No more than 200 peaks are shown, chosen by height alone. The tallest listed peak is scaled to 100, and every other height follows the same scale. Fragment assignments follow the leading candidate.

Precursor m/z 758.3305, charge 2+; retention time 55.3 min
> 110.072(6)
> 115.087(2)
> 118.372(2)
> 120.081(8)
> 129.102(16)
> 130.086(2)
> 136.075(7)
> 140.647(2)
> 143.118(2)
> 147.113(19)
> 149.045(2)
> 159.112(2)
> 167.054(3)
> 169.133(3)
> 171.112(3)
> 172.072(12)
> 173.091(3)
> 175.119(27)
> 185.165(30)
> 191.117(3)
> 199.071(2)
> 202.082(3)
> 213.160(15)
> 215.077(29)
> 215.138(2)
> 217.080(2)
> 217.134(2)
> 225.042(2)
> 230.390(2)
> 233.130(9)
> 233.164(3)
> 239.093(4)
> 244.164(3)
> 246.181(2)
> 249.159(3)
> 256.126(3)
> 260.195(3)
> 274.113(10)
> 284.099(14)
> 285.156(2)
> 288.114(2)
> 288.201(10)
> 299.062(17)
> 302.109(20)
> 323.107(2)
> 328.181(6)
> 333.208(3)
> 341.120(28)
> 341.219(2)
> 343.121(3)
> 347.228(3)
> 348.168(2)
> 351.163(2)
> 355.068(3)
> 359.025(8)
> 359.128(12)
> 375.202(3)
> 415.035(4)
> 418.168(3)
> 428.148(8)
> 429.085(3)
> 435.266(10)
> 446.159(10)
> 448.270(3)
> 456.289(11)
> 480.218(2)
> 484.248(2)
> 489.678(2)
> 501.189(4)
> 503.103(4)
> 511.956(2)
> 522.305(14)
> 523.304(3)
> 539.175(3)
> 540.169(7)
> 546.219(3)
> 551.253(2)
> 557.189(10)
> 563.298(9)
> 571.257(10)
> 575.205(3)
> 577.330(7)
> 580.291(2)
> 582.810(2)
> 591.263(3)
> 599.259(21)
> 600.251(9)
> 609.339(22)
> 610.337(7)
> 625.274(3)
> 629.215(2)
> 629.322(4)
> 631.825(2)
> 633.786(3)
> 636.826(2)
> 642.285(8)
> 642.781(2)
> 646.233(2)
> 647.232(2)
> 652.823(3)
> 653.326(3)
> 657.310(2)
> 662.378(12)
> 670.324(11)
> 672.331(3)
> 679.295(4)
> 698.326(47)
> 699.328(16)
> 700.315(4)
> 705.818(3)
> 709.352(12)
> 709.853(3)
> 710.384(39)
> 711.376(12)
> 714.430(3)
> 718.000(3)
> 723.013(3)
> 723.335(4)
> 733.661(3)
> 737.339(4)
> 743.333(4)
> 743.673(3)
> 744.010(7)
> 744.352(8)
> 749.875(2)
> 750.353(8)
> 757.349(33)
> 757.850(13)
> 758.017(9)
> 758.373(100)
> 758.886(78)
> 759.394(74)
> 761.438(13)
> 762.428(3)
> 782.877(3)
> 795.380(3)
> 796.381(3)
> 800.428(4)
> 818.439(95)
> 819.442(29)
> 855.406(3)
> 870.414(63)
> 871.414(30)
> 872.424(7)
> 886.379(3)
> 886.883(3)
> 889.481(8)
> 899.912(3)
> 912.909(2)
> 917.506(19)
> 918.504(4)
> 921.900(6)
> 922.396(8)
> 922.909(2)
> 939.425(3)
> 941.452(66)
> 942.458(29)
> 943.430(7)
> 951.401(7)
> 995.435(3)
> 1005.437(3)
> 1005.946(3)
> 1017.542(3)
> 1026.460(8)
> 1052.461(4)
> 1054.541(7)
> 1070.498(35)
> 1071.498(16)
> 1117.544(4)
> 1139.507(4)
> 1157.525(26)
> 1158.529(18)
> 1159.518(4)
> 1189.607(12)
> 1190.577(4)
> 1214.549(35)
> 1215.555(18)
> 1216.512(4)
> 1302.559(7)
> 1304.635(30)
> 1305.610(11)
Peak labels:
175.119,y1
288.201,y2
435.266,y3
522.305,y4
609.339,y5
710.384,y6
870.414,y7
941.452,y8
1070.498,y9
1157.525,y10
1214.549,y11
215.077,b2
302.109,b3
359.128,b4
446.159,b5
575.205,b6
646.233,b7
1139.507,y10-H2O
599.259,y11-NH3^2
642.285,y12-H2O^2
284.099,b3-H2O
341.120,b4-H2O
428.148,b5-H2O
557.189,b6-H2O
629.215,b7-NH3
274.113,a3
418.168,a5
199.071,internal-SE-H2O
202.082,internal-NS
217.080,internal-SE
120.081,Imm-F
523.304,y4 iso1
610.337,y5 iso1
647.232,b7 iso1
871.414,y7 iso1
872.424,y7 iso2
942.458,y8 iso1
1071.498,y9 iso1
1158.529,y10 iso1
1215.555,y11 iso1
Assignment: [Carbamyl]-GNSGSEAC[Carbamidomethyl]TSSFLR, high
Modifications: carbamylation on the N-terminus and carbamidomethylation on C8
Formula: C59H94N20O25S
Monoisotopic mass: 1514.6420 Da
Matched intensity: 37%
Protein: Zinc finger protein 106 (ZNF106, Q9H2Y7)
Species: Homo sapiens
Measured neutral mass: 1514.646 Da
Residues whose order the peaks leave open: G1-N2

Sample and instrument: In terms of species, the sample is from Homo sapiens. Experimental condition: strain: U2OS; treatment: untreated; time: 0 h; extract: His10-SUMO-2 conjugate purification (denaturing). The digestion used trypsin. The spectra were recorded with HCD fragmentation.